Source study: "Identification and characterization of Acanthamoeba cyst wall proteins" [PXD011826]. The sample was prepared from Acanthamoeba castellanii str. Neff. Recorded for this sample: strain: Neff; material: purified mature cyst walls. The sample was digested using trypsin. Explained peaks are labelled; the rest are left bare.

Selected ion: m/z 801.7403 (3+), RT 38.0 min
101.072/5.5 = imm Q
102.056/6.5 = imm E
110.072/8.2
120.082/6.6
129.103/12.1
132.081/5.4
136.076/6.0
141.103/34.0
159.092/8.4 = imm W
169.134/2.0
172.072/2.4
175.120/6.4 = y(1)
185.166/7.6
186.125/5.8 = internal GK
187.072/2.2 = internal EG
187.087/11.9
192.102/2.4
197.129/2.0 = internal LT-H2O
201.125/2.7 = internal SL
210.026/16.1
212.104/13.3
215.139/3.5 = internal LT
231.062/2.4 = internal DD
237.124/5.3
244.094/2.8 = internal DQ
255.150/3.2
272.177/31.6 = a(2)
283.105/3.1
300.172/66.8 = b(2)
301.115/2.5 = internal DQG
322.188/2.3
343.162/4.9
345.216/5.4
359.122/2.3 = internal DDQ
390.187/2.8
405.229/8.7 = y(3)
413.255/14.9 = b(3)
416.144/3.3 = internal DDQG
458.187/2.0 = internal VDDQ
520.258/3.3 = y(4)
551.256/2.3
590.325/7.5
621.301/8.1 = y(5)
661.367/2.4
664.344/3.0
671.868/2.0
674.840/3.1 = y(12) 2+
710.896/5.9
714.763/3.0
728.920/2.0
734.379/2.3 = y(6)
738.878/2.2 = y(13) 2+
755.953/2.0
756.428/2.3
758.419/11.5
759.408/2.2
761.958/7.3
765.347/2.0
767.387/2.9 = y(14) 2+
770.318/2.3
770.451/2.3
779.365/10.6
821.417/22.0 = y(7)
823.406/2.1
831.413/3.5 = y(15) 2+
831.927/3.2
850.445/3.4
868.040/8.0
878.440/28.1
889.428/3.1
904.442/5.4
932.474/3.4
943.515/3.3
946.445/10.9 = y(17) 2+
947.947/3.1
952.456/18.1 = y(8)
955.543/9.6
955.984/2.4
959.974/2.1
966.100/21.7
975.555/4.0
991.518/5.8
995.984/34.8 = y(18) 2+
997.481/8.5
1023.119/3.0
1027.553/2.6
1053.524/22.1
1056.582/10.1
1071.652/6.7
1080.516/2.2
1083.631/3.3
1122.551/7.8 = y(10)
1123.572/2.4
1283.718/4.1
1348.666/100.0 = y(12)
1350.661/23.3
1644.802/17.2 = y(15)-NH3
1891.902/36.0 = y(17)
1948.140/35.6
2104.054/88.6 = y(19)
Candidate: LWLVDDQGKPEGLMSLTDVMR [99%]
Molecular formula: C105H171N27O33S2
Precursor error: +0.7 ppm
Backbone bonds with an ion: 15 of 20
Protein: CBS domain containing protein (ACA1_147740, L8GJM0)
Species: Acanthamoeba castellanii
Observed mass: 2402.199 Da